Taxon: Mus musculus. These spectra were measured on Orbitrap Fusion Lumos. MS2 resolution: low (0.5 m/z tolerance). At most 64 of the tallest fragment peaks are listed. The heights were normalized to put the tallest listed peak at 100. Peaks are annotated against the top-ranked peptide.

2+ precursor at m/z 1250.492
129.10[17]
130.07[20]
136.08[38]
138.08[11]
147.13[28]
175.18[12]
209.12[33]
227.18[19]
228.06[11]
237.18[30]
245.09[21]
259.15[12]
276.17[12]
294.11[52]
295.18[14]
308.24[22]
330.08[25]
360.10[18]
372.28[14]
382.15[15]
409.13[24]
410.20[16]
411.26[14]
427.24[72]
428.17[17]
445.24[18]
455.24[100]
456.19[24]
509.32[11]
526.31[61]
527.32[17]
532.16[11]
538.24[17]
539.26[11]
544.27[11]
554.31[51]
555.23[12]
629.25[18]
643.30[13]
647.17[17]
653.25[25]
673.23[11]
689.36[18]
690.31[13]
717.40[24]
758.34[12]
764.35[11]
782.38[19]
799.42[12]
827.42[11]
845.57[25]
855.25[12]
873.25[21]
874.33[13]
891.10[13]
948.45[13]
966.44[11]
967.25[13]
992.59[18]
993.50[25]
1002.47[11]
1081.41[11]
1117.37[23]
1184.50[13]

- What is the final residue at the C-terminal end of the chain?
  Lysine, i.e. K.

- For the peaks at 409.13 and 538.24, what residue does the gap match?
  Gap: 129.11 | Match: glutamate (E) | Residue mass: 129.04

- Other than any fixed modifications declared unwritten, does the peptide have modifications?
  Yes. To be listed: phosphorylation on S13.

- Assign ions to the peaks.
  147.13 y1 +K
294.11 y2 +F
409.13 y3 +D
538.24 y4 +E
653.25 y5 +D
782.38 y6 +E
455.24 b4
554.31 b5 +V
717.40 b6 +Y
845.57 b7 +Q
992.59 b8 +F
129.10 y1-H2O
130.07 y1-NH3
276.17 y2-H2O
764.35 y6-H2O
966.44 y8-H3PO4
1081.41 y9-H3PO4
1184.50 y10-H3PO4
827.42 b7-H2O
427.24 a4
526.31 a5
689.36 a6
136.08 imm. Y
456.19 b4+i
555.23 b5+i

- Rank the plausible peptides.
  FGIHVYQFPECDS[+79.9663]DEDEDFK (prob. 99%)

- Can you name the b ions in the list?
  b4, b5, b6, b7 and b8.

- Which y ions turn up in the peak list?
  y1, y2, y3, y4, y5 and y6.